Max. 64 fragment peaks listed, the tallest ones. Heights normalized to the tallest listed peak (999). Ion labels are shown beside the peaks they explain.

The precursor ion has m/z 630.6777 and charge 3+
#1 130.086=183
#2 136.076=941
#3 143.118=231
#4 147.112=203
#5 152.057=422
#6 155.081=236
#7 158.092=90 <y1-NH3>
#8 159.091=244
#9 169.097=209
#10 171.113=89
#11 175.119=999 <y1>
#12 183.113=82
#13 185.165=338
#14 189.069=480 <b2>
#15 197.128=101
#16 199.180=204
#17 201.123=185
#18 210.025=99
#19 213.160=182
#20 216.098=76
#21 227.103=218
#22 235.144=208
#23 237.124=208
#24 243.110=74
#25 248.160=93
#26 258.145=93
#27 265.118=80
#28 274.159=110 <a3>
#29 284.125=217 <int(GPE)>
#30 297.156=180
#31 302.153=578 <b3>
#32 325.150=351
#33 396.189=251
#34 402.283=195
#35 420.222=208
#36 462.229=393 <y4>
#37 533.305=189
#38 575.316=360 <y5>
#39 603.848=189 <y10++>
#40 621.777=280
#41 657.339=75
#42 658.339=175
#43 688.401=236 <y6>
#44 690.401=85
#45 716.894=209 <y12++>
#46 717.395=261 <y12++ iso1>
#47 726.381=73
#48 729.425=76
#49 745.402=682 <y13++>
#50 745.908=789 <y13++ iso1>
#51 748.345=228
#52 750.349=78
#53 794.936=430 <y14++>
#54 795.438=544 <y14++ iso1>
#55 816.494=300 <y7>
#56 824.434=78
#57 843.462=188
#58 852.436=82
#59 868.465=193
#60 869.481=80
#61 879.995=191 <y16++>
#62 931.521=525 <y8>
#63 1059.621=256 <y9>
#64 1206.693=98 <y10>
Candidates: {"MGIVGPEFKDKLLSAER": 0.99}
Elemental formula: C84H140N22O25S
Bonds covered: 13 of 16
Precursor neutral mass: 1889.011 Da

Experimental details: Organism(s): Homo sapiens. Recorded for this sample: material: lung tissue; clinical group: lung squamous cell carcinoma tumor; method: label-free LC-MS/MS, Q Exactive, basic reversed-phase fractionation; fraction: bRPLC fraction 04. Protein cleavage by trypsin. The fragments were produced by HCD.